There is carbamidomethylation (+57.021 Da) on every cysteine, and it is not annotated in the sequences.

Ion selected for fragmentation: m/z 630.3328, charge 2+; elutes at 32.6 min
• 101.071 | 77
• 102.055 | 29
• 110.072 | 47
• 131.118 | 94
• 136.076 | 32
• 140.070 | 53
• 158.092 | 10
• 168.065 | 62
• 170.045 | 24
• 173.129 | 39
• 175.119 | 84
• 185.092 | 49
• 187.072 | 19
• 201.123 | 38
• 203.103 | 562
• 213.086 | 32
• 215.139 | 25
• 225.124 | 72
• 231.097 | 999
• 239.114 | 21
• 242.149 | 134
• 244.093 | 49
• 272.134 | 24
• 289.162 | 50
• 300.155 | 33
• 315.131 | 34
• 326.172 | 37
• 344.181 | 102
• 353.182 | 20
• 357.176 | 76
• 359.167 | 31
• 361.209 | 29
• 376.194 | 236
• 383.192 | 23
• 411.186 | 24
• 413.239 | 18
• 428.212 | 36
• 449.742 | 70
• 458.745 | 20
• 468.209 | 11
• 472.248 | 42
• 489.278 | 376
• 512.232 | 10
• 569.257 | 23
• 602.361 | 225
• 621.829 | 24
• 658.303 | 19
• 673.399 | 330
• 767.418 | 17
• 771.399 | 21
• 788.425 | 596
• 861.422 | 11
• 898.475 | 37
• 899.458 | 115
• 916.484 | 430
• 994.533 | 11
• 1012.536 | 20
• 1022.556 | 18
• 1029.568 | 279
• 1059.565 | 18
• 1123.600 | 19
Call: TELQDAILSNR
How sure: 0.99
PTMs: none | Calculated monoisotopic mass: 1258.6517 Da | Precursor error: -0.5 ppm | Bonds covered: 9 of 10 | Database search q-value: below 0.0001 | Taxon: Myxococcus xanthus
Annotation: 101.071 (imm Q); 102.055 (imm E); 158.092 (y1-NH3); 173.129 (int LS-CO); 175.119 (y1); 187.072 (int DA); 201.123 (int LS); 203.103 (a2); 213.086 (b2-H2O); 231.097 (b2); 242.149 (int LQ); 244.093 (int QD); 272.134 (y2-NH3); 289.162 (y2); 300.155 (int DAI); 315.131 (int QDA); 326.172 (b3-H2O); 344.181 (b3); 357.176 (int LQD); 359.167 (y3-NH3); 376.194 (y3); 413.239 (int DAIL); 428.212 (int LQDA); 449.742 (y8-H2O++); 458.745 (y8++); 489.278 (y4); 569.257 (b5-H2O); 602.361 (y5); 658.303 (b6); 673.399 (y6); 788.425 (y7); 898.475 (y8-H2O); 899.458 (y8-NH3); 916.484 (y8); 1012.536 (y9-NH3); 1029.568 (y9)

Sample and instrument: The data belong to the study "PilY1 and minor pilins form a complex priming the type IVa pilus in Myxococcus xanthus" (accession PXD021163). The sample was taken from Myxococcus xanthus DK 1622. Sample conditions: strain: DK1622 derivative. Proteins were digested with trypsin. The instrument in this experiment was Q Exactive.